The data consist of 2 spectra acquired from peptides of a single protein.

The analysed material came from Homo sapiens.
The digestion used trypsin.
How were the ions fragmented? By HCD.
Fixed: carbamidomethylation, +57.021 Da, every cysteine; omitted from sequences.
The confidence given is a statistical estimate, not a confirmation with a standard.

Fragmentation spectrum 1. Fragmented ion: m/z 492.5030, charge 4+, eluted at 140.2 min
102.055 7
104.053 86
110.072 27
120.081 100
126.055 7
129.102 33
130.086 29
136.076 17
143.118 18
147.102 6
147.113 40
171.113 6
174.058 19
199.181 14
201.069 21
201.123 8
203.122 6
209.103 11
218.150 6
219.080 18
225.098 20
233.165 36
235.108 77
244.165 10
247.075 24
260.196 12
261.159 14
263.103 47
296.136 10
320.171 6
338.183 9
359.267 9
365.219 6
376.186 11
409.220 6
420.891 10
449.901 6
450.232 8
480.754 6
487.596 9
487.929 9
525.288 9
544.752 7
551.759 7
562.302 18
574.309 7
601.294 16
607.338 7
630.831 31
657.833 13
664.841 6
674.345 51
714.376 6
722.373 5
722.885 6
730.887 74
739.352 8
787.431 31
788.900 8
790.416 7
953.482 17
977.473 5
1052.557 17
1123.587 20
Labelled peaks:
147.113  y1+ +K
260.196  y2+ +L
359.267  y3+ +V
790.416  y6+ +CRD
953.482  y7+ +Y
1052.557  y8+ +V
1123.587  y9+ +A
562.302  y9++
630.831  y10++ +H
420.891  y10+++
674.345  y11++ +S
449.901  y11+++
730.887  y12++ +L
487.596  y12+++
787.431  y13++ +I
525.288  y13+++
574.309  y14+++ +F
247.075  b2+ +MD
129.102  y1-H2O+
130.086  y1-NH3+
722.373  y12-NH3++
219.080  a2+
143.118  internal AV-CO
171.113  internal AV
201.123  internal LS
209.103  internal HA
225.098  internal SH
233.165  internal FI-CO
235.108  internal DF-CO
261.159  internal FI
263.103  internal DF
296.136  internal SHA
320.171  internal LSH-H2O
338.183  internal LSH
376.186  internal DFI
409.220  internal LSHA
104.053  imm(M)
110.072  imm(H)
120.081  imm(F)
136.076  imm(Y)
450.232  y11+++ 13C
487.929  y12+++ 13C
Candidates, best first:
* MDFILSHAVYCRDVLK, very strong

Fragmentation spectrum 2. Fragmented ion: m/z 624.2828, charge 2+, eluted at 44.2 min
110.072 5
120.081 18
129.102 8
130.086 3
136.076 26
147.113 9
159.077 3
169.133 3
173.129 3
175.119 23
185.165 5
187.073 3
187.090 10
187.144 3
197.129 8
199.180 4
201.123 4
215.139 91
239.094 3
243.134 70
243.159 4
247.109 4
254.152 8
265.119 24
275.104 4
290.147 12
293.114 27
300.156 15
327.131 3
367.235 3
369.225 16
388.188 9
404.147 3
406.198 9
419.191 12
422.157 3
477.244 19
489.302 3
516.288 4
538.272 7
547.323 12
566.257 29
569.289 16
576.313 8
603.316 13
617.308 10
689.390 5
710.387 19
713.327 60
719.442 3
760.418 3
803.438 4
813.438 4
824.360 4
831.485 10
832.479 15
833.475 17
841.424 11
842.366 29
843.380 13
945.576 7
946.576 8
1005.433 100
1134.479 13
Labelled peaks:
175.119  y1+ +R
290.147  y2+ +D
419.191  y3+ +E
566.257  y4+ +F
713.327  y5+ +F
842.366  y6+ +Q(+0.98)
1005.433  y7+ +Y
1134.479  y8+ +E
243.134  b2+ +IE
406.198  b3+ +Y
824.360  y6-H2O+
388.188  b3-H2O+
215.139  a2+
265.119  internal EY-CO
275.104  internal EY-H2O
293.114  internal EY
404.147  internal EYQ(+0.98)-H2O
422.157  internal EYQ(+0.98)
120.081  imm(F)
136.076  imm(Y)
Candidates, best first:
* IEYQ(+0.98)FFEDR, very strong

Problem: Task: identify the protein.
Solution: UDP-glucose:glycoprotein glucosyltransferase 1 (UGGT1, Q9NYU2).